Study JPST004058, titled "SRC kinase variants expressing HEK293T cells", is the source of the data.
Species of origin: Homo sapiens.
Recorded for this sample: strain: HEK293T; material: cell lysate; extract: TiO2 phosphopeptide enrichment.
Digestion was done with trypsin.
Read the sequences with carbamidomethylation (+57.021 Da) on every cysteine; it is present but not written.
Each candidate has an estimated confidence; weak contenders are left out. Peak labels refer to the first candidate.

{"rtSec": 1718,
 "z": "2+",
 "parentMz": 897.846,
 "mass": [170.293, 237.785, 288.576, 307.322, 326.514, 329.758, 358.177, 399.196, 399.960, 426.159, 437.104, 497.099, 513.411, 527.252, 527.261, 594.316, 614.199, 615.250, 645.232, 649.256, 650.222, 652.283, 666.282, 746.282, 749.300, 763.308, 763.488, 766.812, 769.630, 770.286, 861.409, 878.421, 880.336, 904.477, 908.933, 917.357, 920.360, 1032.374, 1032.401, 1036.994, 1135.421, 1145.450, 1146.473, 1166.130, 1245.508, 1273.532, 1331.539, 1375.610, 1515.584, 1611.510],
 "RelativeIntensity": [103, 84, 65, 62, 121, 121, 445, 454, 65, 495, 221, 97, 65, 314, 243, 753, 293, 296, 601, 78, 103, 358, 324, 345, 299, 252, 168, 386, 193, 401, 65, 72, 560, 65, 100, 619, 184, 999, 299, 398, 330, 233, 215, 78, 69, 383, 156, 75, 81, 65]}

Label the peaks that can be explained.
y3 +HDK 399.196
y4 +Q 527.261
y5 +Y[Phospho] 770.286
y6 +F 917.357
y7 +D 1032.374
y8 +I 1145.450
y9 +Q 1273.532
y12^2 +DSG 766.812
b6 650.222
b7 +I 763.308
y12-NH3 1515.584
b7-NH3 746.282

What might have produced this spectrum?
MMDSGQIDFY[Phospho]QHDK 99%